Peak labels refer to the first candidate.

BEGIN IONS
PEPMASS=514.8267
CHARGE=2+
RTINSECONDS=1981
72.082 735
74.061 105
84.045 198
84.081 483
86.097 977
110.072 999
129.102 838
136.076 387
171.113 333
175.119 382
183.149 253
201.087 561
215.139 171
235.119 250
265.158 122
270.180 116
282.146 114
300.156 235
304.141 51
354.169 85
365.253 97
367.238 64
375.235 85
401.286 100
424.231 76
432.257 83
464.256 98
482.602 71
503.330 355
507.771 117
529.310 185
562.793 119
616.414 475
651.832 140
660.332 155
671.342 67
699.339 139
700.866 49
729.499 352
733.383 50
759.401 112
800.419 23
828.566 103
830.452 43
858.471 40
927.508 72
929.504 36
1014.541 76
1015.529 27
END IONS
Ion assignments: y4 = 503.33 | y5 = 616.41 | y6 = 729.50 | y6^2+ = 365.25 | y7 = 828.57 | b2 = 201.09 | b3 = 300.16 | y1-18 = 129.10 | b3-18 = 282.15 | immonium V = 72.08 | immonium T = 74.06 | immonium E-18 = 84.05 | immonium K-17 = 84.08 | immonium L/I = 86.10
Peptide call: EAVLLTVRK
Estimated confidence: 98%
Chemical formula: C46H85N13O13; Monoisotopic mass: 1027.6390 Da; Precursor mass error: -0.1 ppm; Share of listed intensity explained: 52%; Cleavages seen: 4 of 8; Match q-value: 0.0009; Protein: DNA topoisomerase 3-alpha (Top3a, O70157); Location: 820-828; Organism: Mus musculus; Observed mass: 1027.639 Da
Probably mixed in: VAVVGNVDAGK, charge 2, m/z 514.79; its peaks: b2 = 171.11 | b3 = 270.18 | y7 = 660.33 | y8 = 759.40 | y9 = 858.47 | y10 = 929.50

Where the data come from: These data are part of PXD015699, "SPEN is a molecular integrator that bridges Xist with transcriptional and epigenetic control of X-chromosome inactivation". The sample was prepared from Mus musculus. Recorded for this sample: material: nuclear extract; extract: GFP-trap immunoprecipitate. Protease used: trypsin. These are HCD spectra acquired on Q Exactive HF-X.